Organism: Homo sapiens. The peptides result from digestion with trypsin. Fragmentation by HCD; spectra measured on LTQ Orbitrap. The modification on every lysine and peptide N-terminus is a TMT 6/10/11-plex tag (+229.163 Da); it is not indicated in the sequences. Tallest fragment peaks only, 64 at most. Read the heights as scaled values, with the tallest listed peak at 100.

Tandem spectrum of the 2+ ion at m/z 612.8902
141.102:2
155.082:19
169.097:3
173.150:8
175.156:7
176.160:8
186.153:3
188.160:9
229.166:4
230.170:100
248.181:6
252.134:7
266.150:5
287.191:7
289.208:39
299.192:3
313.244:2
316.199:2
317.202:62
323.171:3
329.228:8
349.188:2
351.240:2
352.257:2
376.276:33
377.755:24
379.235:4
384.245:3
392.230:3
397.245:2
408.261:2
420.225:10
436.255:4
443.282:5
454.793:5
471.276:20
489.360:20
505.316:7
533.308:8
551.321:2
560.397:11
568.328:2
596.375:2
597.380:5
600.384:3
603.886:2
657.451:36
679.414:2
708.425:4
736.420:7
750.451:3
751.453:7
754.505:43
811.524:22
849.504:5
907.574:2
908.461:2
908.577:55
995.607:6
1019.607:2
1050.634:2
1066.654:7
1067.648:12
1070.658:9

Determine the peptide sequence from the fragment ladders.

The precursor has m/z 612.8902 and charge 2+, which gives a neutral mass of 1223.766 Da.

y series, C-terminal residue first, counted from water plus a proton (19.018):
y1 376.276: +357.258 = K(+229.16)
y2 489.360: +113.084 = L/I
y3 560.397: +71.037 = A
y4 657.451: +97.054 = P
y5 754.505: +97.054 = P
y6 811.524: +57.019 = G
y7 908.577: +97.053 = P
End of the y ladder to MH+: 316.20 = S with the terminal +229.16

b series | from N-terminus | start H+ (1.007):
b1 317.202: +316.195 = S with the terminal +229.16
b3 471.276: +154.074 = possibly G + P
b4 568.328: +97.052 = P
b6 736.420: +168.092 = possibly A + P
b7 849.504: +113.084 = L/I
The last b ion falls 357.26 short of MH+ minus water, which corresponds to K(+229.16)

Peptide matched to the spectrum: SPGPPALK, computed mass 1223.764 Da. The steps do not tell L from I, so the letters chosen there are not shown by the ladders.

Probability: 99%
Annotation: whole tag = 230.170, b1 = 317.202, y7 = 908.577, y5 = 754.505, a1 = 289.208, y4 = 657.451, y1 = 376.276, y5^2 = 377.755, y6 = 811.524, b3 = 471.276, y2 = 489.360, int PG = 155.082, y3 = 560.397, int PGPPA = 420.225, int PGPPAL = 533.308, y4^2 = 329.228, b6 = 736.420, int PGP = 252.134, b7 = 849.504, y7^2 = 454.793, int PPA = 266.150, a3 = 443.282, int PPAL = 379.235, a6 = 708.425, int PA = 169.097, int GPPA = 323.171, int PGPP = 349.188, prec-H2O^2 = 603.886, b4 = 568.328, int PA-CO = 141.102